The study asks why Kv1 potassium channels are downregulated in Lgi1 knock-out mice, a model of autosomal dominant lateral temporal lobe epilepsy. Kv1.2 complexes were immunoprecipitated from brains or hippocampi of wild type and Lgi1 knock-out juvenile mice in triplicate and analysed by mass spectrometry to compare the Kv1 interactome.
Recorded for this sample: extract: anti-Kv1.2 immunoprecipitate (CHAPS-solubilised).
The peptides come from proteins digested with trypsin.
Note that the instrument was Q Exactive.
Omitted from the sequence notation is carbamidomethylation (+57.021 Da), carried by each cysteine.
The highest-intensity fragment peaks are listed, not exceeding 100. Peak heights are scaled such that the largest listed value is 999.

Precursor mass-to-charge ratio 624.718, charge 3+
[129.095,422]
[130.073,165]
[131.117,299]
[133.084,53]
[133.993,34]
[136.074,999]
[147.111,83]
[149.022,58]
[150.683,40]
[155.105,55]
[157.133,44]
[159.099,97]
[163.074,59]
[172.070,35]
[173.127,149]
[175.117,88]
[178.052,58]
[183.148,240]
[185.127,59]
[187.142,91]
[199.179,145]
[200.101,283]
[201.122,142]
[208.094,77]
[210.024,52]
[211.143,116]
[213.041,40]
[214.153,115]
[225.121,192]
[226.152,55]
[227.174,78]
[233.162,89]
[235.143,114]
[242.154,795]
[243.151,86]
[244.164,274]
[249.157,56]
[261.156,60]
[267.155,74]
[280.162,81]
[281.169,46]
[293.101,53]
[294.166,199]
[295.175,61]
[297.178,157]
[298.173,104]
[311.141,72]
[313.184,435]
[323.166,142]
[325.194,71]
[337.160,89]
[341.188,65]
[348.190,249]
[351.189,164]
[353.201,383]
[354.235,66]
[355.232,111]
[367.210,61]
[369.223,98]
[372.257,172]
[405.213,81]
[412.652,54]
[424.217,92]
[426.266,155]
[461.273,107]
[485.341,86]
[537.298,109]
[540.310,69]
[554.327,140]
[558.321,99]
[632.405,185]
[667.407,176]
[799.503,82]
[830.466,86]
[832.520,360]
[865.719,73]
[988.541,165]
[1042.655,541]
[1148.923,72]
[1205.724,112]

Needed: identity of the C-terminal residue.
Lysine, written K.

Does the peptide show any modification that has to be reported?
None.

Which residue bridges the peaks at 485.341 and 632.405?
Delta = 147.064; match: phenylalanine (F) (residue mass 147.068).

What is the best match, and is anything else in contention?
1. LQIAQLYPISIFIKPK (confident)

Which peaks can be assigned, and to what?
immonium Y = 136.074 | y9 = 1042.655 | int QIA = 313.184 | y7 = 832.520 | int AQ = 200.101 | y2 = 244.164 | int SIF = 348.190 | int PI-CO = 183.148 | b2-NH3 = 225.121 | y5 = 632.405 | b6 = 667.407 | y3 = 372.257 | b4 = 426.266 | int IS-CO = 173.127 | int IS = 201.122 | b5 = 554.327 | int PI = 211.143 | a2 = 214.153 | y10 = 1205.724 | b3 = 355.232 | b5-NH3 = 537.298 | int ISIF = 461.273 | int PIS = 298.173 | int PISIF = 558.321 | int IF-CO = 233.162 | y4 = 485.341 | b7 = 830.466 | y1 = 147.111 | int QLY = 405.213 | int PIS-H2O = 280.162 | int IF = 261.156 | int IA = 185.127 | y2-H2O = 226.152 | int IA-CO = 157.133

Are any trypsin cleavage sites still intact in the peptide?
Missed cleavages: none.

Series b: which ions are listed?
b3, b4, b5, b6 and b7.

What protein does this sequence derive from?
Disks large homolog 1 (Dlg1, Q811D0), residues 819 to 834.

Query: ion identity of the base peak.
m/z 136.074, ion immonium Y, the immonium ion of tyrosine.